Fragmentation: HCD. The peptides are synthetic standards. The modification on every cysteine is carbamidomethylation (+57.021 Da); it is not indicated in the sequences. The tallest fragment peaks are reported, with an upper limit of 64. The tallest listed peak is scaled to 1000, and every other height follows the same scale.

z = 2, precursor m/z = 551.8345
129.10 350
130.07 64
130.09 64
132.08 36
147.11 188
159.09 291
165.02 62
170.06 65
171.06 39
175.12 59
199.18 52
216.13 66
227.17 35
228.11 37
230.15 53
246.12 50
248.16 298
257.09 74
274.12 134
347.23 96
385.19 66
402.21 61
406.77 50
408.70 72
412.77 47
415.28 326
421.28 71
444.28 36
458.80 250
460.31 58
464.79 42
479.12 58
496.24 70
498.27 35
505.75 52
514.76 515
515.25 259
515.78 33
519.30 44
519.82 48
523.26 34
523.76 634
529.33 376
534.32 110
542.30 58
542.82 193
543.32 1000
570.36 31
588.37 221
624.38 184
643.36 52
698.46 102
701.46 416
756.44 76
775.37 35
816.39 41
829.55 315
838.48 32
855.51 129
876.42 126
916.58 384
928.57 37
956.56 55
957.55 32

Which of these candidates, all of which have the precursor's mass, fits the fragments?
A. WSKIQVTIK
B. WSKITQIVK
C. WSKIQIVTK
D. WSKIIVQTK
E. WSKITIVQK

Final answer: C, WSKIQIVTK.

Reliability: 99%
Peak labels:
129.10 → y1-H2O+
130.09 → y1-NH3+
147.11 → y1+
159.09 → imm W
216.13 → internal SK
230.15 → y2-H2O+
246.12 → a2+
248.16 → y2+
274.12 → b2+
347.23 → y3+
385.19 → b3-NH3+
402.21 → b3+
406.77 → y7-NH3++
415.28 → y7++
458.80 → y8++
460.31 → y4+
498.27 → b4-NH3+
543.32 → prec-NH3++
570.36 → y5-H2O+
588.37 → y5+
643.36 → b5+
701.46 → y6+
756.44 → b6+
829.55 → y7+
838.48 → b7-NH3+
855.51 → b7+
916.58 → y8+
956.56 → b8+